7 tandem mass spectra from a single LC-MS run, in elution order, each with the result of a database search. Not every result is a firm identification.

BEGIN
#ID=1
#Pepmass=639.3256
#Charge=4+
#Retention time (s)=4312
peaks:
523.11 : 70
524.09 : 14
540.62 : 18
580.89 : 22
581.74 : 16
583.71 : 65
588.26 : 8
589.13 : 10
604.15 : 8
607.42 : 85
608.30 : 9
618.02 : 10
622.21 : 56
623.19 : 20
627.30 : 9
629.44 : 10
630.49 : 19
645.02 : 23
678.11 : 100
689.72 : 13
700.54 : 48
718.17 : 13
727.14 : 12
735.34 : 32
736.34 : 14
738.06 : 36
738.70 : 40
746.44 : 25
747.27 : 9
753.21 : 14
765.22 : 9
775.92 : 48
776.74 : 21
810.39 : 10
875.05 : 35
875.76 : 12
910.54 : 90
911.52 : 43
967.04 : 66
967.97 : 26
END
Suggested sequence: N[Deamidated]NIDKLEGDHQLIQEALVFDNK
Confidence: 40%
Next best: NN[Deamidated]IDKLEGDHQLIQEALVFDNK, probability 35%; NNIDKLEGDHQ[Deamidated]LIQEALVFDNK, probability 15%
The fragments leave the site open.
Explained peaks for the leading candidate:
y4 523.11
y5 622.21
y6 735.34
y20^3+ 775.92
b12^2+ 689.72
b13^2+ 746.44
b15^2+ 875.05
b15^3+ 583.71
b16^2+ 910.54
b16^3+ 607.42
b17^2+ 967.04
b18^3+ 678.11
y5-H2O 604.15
b14^2+ or b7-H2O 810.39
y4 isotope 524.09
y5 isotope 623.19
y6 isotope 736.34

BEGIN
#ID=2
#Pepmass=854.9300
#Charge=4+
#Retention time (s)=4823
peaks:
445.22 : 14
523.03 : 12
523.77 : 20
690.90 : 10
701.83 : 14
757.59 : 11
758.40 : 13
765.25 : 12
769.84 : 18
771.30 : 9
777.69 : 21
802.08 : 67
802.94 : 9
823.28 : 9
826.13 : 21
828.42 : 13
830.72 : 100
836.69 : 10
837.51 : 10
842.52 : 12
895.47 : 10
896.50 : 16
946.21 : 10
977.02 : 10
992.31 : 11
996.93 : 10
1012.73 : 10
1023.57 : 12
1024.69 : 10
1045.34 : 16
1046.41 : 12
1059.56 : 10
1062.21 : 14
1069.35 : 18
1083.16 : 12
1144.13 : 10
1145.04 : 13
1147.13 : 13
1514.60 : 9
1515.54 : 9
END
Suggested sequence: VIHDNFGIVEGLMTTVHAITATQKT[Phospho]VDGPSGK
Confidence: 25%
Next best: VIHDNFGIVEGLMTTVHAITATQKTVDGPS[Phospho]GK, probability 20%; VIHDNFGIVEGLMTTVHAITAT[Phospho]QKTVDGPSGK, probability 15%; VIHDNFGIVEGLMTTVHAIT[Phospho]ATQKTVDGPSGK, probability 15%
The fragments leave the site open.
Explained peaks for the leading candidate:
y5 445.22
y15^2+ 777.69
y17^2+ 895.47
y18^2+ 946.21
y19^2+ 996.93
y20^2+ 1062.21
y22^2+ 1147.13
b8 896.50
b28^2+ 1515.54
y8-NH3 823.28
y23-H2O^3+ 802.08
y22^3+ or b7-H2O 765.25
precursor-H3PO4^4+ 830.72

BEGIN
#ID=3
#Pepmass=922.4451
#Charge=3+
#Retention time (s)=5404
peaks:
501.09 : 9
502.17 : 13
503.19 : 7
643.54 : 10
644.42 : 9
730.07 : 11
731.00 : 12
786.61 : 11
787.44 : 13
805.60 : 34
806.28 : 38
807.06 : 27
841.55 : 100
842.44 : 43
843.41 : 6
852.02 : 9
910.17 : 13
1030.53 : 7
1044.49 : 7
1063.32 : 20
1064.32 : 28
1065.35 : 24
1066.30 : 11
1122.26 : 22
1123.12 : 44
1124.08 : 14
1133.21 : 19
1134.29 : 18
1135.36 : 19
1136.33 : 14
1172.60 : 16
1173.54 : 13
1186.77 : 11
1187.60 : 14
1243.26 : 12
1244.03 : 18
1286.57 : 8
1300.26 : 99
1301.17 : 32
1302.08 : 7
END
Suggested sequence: DATNVGDEGGFAPNILENNEALELLK + a sodium ion in place of a proton (+21.982 Da) (site open)
Confidence: 40%
Next best: none found
Explained peaks:
y4 502.17
y15^2+ 852.02
y21^2+ 1133.21
b5 501.09
b11 1063.32
b15^2+ 730.07
b16^2+ 786.61

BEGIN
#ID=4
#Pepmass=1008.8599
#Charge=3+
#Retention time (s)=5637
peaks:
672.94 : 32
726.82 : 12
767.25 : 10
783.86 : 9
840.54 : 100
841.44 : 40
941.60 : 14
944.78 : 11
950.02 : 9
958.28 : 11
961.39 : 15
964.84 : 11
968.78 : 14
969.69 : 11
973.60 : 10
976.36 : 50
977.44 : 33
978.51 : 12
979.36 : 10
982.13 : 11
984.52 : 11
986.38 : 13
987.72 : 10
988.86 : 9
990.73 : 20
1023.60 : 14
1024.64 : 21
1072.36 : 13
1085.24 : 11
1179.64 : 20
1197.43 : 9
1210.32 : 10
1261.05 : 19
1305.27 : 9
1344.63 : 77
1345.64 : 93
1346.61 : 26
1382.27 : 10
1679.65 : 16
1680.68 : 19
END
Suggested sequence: HLEGLSEEAIMELNLPTGIPIVYELDK with an M+1 precursor
Confidence: 45%
Next best: HLEGLSEEAIMELN[Deamidated]LPTGIPIVYELDK, probability 10%
A deamidated peptide is hard to tell from a heavier isotope of the unmodified one.
Explained peaks for the leading candidate:
y8 976.36
y12 1344.63
y12^2+ 672.94
b11 1210.32
b13^2+ 726.82
b14^2+ 783.86
b15 1679.65
b15^2+ 840.54
b19^2+ 1024.64
b23^2+ 1261.05
y8 isotope 977.44
b15 isotope 1680.68

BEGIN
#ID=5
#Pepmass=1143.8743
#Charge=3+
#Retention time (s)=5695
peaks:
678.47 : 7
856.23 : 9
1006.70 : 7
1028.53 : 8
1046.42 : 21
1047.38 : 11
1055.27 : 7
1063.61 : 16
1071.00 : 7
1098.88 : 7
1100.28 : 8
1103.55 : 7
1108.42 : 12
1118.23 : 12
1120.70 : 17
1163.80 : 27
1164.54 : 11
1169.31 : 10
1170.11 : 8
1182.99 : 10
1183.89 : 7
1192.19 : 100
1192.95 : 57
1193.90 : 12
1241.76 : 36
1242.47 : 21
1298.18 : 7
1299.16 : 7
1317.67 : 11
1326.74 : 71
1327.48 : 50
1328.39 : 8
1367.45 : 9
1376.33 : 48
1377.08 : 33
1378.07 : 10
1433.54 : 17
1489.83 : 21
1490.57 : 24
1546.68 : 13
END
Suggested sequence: SSYLNIVGLVGSIDNDFC[Carbamidomethyl]GTDMTIGTDSALHR with an M+1 precursor
Confidence: 85%
Next best: none found
Explained peaks:
y8 856.23
y19^2+ 1063.61
y21^2+ 1163.80
y22^2+ 1192.19
y23^2+ 1241.76
y24^2+ 1298.18
y25^2+ 1326.74
y26^2+ 1376.33
y28^2+ 1489.83
y29^2+ 1546.68
b6 678.47
b10 1046.42
b11 1103.55
b19^2+ 1006.70
y22-H2O^2+ 1182.99
y25-H2O^2+ 1317.67
b10-H2O 1028.53
b10 isotope 1047.38

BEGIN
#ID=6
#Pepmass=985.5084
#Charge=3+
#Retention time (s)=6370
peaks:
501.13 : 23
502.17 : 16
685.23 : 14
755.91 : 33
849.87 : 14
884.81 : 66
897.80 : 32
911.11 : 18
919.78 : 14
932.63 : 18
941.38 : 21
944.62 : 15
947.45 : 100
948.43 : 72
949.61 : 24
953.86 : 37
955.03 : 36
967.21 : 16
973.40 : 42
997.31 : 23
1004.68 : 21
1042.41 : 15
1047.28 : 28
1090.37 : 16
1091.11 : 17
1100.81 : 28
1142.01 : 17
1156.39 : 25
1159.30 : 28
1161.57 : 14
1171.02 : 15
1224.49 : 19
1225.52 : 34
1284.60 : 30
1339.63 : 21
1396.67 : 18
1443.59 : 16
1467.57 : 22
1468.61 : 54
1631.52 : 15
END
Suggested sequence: VLLSICSLLCDPNPDDPLVPDIAQIYK
Confidence: 60%
Next best: none found
Explained peaks:
y8 947.45
y16^2+ 897.80
b14 1468.61
b19^2+ 1004.68
b16^2+ or y15^2+ 849.87
y8 isotope 948.43

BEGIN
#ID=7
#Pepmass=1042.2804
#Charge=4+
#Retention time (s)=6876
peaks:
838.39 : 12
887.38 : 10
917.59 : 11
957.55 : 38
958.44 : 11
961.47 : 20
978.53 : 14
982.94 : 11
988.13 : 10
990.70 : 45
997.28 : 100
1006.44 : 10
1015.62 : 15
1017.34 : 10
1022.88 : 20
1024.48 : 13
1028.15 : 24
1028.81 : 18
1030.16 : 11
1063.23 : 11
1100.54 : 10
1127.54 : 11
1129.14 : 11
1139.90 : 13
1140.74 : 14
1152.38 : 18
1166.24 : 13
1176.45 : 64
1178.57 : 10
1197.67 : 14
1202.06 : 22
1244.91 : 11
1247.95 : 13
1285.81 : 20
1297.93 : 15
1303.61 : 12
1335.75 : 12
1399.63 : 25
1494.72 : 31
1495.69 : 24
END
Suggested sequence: YFTDLFDYLPLTALVDGQIFCLHGGLSPSIDTLDHIR
Confidence: 90%
Next best: none found
Explained peaks:
y17^2+ 917.59
y18^2+ 990.70
y22^2+ 1197.67
y24^2+ 1303.61
y28^2+ 1494.72
y28^3+ 997.28
y31^3+ 1127.54
y32^3+ 1176.45
b9 1178.57
b18-H2O^2+ 1028.15

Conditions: Proteins were subjected to digestion with trypsin. The data were collected using CID fragmentation. Fragment m/z values are accurate only to about 0.5.